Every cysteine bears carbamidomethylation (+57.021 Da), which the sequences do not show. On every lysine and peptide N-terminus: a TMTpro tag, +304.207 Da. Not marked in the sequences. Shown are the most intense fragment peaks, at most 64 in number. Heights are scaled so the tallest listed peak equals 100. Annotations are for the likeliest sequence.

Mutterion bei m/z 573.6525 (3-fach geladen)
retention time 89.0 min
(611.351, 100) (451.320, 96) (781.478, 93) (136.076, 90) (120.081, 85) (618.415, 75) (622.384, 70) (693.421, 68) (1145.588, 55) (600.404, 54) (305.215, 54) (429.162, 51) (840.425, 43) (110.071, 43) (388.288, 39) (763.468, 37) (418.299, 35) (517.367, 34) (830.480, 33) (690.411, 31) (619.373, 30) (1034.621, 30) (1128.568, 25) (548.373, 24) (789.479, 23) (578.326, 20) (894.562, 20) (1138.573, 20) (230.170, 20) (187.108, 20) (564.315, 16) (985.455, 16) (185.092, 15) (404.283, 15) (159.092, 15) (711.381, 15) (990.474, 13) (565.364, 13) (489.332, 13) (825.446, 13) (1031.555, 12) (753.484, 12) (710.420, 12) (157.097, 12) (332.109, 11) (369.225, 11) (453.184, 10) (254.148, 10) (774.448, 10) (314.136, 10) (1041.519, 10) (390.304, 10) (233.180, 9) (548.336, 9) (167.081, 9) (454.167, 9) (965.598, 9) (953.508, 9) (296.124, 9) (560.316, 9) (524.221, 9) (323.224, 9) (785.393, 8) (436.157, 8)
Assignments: y_1 (451.320) | y_2 (548.336) | y_3 (619.373) | y_7++ (578.326) | b_1 (404.283) | b_2 (564.315) | b_3 (711.381) | b_4 (840.425) | b_5 (953.508) | imm F (120.081) | cleaved tag (305.215)
Shortlist:
#1 VCFELFAD[Dehydrated]K, 90%
Mods: dehydration on D8
Chemical formula: C68[13C]14H125N13[15N]4O20S
Theoretical neutral mass: 1717.9359 Da

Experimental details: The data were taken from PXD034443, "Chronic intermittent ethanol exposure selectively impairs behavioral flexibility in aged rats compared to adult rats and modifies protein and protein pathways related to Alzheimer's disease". The biological material was derived from Rattus norvegicus. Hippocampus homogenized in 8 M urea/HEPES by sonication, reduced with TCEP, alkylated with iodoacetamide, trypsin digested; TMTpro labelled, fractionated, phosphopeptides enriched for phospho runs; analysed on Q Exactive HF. Sample conditions: material: hippocampus; time: young adult (8 weeks old at start); tmt mix: ethanol gavage and water gavage rats; fraction: 12. The peptides result from digestion with trypsin. Instrument used: Q Exactive HF.